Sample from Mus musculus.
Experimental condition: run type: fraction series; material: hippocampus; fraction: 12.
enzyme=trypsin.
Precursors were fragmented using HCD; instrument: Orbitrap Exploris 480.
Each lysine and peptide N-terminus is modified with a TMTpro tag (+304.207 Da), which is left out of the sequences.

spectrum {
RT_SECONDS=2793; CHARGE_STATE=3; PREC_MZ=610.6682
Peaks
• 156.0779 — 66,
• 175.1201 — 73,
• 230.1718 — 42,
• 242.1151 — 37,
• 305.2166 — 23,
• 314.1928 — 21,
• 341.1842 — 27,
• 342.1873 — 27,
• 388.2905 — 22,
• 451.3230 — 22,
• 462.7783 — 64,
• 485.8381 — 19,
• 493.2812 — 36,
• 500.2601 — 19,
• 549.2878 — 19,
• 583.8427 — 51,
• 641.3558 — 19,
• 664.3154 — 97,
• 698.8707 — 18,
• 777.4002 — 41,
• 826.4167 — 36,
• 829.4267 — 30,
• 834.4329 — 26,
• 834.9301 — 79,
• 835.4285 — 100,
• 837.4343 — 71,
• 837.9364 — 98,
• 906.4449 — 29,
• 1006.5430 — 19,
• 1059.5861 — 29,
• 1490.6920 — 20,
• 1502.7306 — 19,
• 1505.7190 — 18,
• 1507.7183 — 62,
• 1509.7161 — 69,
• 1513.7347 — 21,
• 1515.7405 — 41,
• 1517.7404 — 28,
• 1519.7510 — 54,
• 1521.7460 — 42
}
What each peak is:
| m/z | ion |
|---|---|
| 175.12 | y1 |
| 462.78 | y5^2 |
| 583.84 | y7^2 |
| 641.36 | y8^2 |
| 698.87 | y9^2 |
| 549.29 | b2 |
| 664.32 | b3 |
| 777.40 | b4 |
| 906.44 | b5 |
| 305.22 | intact tag |
Peptide matches:
#1 EDDLETSEKR - confident, 99%
Mods: only the fixed ones | Elemental formula: C64[13C]14H130N16[15N]4O29 | Monoisotopic mass: 1828.9664 Da | Share of listed intensity explained: 27% | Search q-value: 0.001 | Source protein: A-kinase anchor protein 12 (Akap12, Q9WTQ5) | Protein positions: 305-314 | Taxon: Mus musculus | Order taken from the database: T6-K9